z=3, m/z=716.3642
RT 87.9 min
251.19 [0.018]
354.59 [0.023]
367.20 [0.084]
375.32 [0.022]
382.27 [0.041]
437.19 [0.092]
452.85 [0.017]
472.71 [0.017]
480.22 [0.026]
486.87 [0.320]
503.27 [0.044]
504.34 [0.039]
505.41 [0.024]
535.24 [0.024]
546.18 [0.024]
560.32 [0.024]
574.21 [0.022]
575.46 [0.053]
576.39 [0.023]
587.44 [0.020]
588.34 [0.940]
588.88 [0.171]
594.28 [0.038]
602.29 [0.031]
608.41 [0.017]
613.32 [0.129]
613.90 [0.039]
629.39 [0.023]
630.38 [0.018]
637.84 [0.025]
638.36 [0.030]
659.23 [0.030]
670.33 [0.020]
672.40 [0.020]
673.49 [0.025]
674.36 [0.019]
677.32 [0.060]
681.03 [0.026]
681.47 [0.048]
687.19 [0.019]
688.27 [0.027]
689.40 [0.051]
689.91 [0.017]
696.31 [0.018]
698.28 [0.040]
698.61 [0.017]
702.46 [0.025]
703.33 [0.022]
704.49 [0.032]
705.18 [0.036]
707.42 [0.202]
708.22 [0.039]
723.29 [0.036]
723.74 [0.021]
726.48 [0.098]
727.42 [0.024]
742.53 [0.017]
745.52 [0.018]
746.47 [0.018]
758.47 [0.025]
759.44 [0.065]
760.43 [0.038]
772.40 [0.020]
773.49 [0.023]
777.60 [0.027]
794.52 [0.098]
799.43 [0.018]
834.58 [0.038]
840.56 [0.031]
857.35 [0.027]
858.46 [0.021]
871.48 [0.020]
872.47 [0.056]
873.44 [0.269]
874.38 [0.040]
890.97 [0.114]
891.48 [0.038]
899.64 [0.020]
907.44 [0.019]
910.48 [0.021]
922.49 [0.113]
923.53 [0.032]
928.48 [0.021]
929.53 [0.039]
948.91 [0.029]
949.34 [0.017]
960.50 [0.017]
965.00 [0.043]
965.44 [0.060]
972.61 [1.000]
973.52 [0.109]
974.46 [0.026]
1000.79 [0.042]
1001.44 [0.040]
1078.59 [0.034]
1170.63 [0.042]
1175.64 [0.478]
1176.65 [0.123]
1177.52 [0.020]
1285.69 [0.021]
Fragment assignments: 367.20 = y3 | 480.22 = y4 | 594.28 = y5 | 794.52 = y7 | 922.49 = y8 | 1078.59 = y10 | 1175.64 = y11 | 588.34 = y11^2+ | 637.84 = y12^2+ | 251.19 = b2 | 726.48 = b7 | 873.44 = b8 | 437.19 = b8^2+ | 486.87 = b9^2+ | 613.32 = b12^2+ | 834.58 = b16^2+ | 890.97 = b17^2+ | 972.61 = b18^2+ or b9 | 727.42 = b7 13C | 874.38 = b8 13C | 923.53 = y8 13C | 1176.65 = y11 13C
Leading candidate: HLPGYTGFVPGVQAENIYGK
Est. probability: 0.99
Modified residues: none
Formula: C100H147N25O28
Precursor error: -6.5 ppm
Explained intensity: 61%
Cleavages seen: 10 of 19
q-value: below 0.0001
Protein match: Ciliary microtubule inner protein 2A-C-like domain-containing protein (AB1Y20_002407, A0AB34JB08)
Protein positions: 309-328
Species: Prymnesium parvum
Measured neutral mass: 2146.071 Da

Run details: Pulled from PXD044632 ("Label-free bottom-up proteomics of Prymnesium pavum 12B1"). This sample is of Prymnesium parvum origin. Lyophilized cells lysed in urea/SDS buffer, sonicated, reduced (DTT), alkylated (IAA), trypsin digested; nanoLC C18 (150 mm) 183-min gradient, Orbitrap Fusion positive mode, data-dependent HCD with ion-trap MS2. Recorded for this sample: strain: 12B1; material: lyophilized cell pellet; extract: tryptic peptides (urea/SDS lysate). Peptides were generated by digestion with trypsin. The peptide ions were fragmented by CID; the mass spectrometer was Orbitrap Fusion. Expect fragment mass errors of up to 0.5 m/z.